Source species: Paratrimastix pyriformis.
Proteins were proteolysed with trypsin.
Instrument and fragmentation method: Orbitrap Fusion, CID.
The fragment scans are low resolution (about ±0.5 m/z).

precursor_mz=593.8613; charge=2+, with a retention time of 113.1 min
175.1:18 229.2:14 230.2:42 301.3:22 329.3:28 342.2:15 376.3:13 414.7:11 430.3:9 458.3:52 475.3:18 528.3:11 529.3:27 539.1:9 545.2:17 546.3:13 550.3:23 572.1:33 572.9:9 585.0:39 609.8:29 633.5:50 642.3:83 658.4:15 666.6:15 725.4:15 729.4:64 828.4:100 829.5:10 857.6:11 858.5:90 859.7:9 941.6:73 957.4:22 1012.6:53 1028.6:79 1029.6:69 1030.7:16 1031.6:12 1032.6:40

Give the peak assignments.
y1 at 175.1, y2-NH3 at 229.2, a1 at 301.3, b1 at 329.3, y3-NH3 at 342.2, a2 at 430.3, b2 at 458.3, y4-NH3 at 528.3, b3 at 529.3, y4 at 545.2, p-H2O++ at 585.0, b4 at 642.3, y5 at 658.4, y6 at 729.4, b5 at 828.4, b5 isotope at 829.5, y7 at 858.5, b6 at 941.6, b7 at 1012.6

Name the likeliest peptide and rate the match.
* (+229.16)-VEALWLAR - very strong, 99%

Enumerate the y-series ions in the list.
y1, y4, y5, y6 and y7.

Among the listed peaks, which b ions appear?
b1, b2, b3, b4, b5, b6 and b7.

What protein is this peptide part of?
Short chain dehydrogenase (PAPYR_3278, A0ABQ8UN79), residues 305 to 312.

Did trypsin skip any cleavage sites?
It has none.